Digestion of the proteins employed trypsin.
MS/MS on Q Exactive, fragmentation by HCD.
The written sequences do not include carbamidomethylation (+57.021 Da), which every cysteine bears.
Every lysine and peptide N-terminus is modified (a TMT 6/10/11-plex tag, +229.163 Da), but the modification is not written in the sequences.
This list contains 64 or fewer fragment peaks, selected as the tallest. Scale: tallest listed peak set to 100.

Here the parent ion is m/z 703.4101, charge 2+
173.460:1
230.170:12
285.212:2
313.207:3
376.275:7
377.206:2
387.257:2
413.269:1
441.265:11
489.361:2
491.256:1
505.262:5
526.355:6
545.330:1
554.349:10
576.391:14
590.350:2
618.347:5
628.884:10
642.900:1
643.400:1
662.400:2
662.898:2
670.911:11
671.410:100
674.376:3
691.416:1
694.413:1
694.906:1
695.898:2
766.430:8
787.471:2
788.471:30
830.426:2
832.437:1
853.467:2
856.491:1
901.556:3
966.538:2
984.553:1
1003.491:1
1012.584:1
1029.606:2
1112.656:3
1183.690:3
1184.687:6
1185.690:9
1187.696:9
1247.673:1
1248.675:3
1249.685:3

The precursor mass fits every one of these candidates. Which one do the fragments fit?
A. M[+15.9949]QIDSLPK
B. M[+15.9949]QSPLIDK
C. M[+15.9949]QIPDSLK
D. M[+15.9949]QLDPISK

Candidate C.

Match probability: 99%
Fragment matches: 376.28 y1+, 489.36 y2+, 576.39 y3+, 691.42 y4+, 788.47 y5+, 901.56 y6+, 1029.61 y7+, 377.21 b1+, 505.26 b2+, 618.35 b3+, 830.43 b5+, 1012.58 y7-NH3+, 441.27 b2-CH4SO+, 554.35 b3-CH4SO+, 766.43 b5-CH4SO+, 853.47 b6-CH4SO+, 966.54 b7-CH4SO+, 590.35 a3+, 671.41 p-CH4SO++, 230.17 cleaved tag